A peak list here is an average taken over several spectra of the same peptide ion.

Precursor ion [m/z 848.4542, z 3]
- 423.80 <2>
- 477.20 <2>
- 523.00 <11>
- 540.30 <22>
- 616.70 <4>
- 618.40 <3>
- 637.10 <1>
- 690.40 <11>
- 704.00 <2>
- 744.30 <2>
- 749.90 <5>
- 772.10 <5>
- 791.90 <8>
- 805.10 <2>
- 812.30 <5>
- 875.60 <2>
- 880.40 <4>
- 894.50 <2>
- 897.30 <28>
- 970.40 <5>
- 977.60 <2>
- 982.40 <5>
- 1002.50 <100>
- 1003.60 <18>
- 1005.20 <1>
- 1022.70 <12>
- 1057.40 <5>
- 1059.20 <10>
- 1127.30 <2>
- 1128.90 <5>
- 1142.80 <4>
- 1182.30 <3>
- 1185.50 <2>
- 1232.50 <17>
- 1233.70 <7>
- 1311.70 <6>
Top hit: AAGINIPIFPGIM(ox)PIQAWDSFIR, probability 90%
PTMs: oxidation on M13; Chemical formula: C120H183N29O30S; Theoretical neutral mass: 2542.3406 Da; Matched intensity: 70%; Bonds covered: 6 of 22; Protein match: Methylenetetrahydrofolate reductase 1 (met9, Q10258); Organism: Schizosaccharomyces pombe
Assigned peaks: y8 (1022.70); y10 (1232.50); y10++ (616.70); y11++ (690.40); y17++ (1002.50); y18++ (1059.20); b6 (540.30); b13 (1311.70); b21++ (1128.90); b9-NH3 (880.40); y15++ or b9 (897.30); y10 iso1 (1233.70)

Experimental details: Species sampled: Schizosaccharomyces pombe. Fragmentation mode: CID. Low-resolution MS/MS; allow 0.5 m/z on fragment masses.